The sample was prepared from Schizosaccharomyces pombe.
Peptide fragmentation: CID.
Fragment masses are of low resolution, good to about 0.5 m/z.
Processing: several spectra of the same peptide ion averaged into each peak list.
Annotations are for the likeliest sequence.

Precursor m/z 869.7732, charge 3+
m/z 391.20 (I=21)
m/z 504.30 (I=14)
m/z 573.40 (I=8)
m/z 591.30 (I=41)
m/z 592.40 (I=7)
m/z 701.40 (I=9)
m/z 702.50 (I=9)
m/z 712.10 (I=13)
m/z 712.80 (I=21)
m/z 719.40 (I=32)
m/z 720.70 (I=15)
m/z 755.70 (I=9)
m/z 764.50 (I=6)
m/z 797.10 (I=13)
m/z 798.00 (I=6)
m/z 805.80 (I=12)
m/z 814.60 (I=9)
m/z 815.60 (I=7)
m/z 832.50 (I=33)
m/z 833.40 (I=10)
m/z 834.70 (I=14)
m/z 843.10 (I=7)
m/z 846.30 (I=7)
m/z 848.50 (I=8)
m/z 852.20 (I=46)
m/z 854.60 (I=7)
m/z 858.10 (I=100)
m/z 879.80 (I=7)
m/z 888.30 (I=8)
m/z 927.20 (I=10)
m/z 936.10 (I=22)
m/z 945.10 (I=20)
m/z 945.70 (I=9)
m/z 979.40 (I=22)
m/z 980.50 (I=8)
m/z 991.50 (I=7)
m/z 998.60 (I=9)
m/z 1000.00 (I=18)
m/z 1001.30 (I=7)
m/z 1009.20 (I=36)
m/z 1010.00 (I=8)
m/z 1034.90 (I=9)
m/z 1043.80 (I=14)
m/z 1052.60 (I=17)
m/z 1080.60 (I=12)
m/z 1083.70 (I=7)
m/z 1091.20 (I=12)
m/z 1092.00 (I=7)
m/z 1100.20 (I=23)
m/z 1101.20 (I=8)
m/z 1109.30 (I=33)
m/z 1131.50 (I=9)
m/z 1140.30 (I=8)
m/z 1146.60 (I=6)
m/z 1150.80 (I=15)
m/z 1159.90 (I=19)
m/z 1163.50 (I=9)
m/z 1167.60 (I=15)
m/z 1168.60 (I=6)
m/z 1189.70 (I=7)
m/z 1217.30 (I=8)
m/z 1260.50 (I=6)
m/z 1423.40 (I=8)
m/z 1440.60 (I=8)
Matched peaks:
m/z 391.20: y3 +TDR
m/z 504.30: y4 +L
m/z 591.30: y5 +S
m/z 719.40: y6 +Q
m/z 832.50: y7 +L
m/z 979.40: y8 +F
m/z 1080.60: y9 +T
m/z 1167.60: y10 +S
m/z 998.60: y18(2+)
m/z 1083.70: y20(2+) +AV
m/z 1140.30: y21(2+) +L
m/z 1189.70: y22(2+) +V
m/z 1163.50: b11
m/z 1440.60: b14 +GGY
m/z 764.50: b15(2+) +S
m/z 888.30: b17(2+) +TF
m/z 945.10: b18(2+) +L
m/z 1009.20: b19(2+) +Q
m/z 1052.60: b20(2+) +S
m/z 1109.30: b21(2+) +L
m/z 1159.90: b22(2+) +T
m/z 1217.30: b23(2+) +D
m/z 701.40: y6-18
m/z 1146.60: b11-17
m/z 712.10: b14-18(2+)
m/z 936.10: b18-18(2+)
m/z 1000.00: b19-18(2+)
m/z 1100.20: b21-18(2+)
m/z 1150.80: b22-18(2+)
m/z 573.40: y5-18 or b11-18(2+)
m/z 592.40: y5 isotope
m/z 833.40: y7 isotope
m/z 980.50: y8 isotope
m/z 1168.60: y10 isotope
Ranking:
- QTVLAVADHDIGGYSTFLQSLTDR: almost certain
PTMs: none | Molecular formula: C114H179N31O39 | Calculated mass: 2606.2976 Da | Explained intensity: 56% | Bond coverage: 15 of 23 | Protein: Dolichyl-diphosphooligosaccharide--protein glycosyltransferase subunit wbp1 (wbp1, O59866) | Position in protein: 22-45 | Species: Schizosaccharomyces pombe | Order not shown by the fragments: Q1-T2, A5-V6, A7-I11, G12-Y14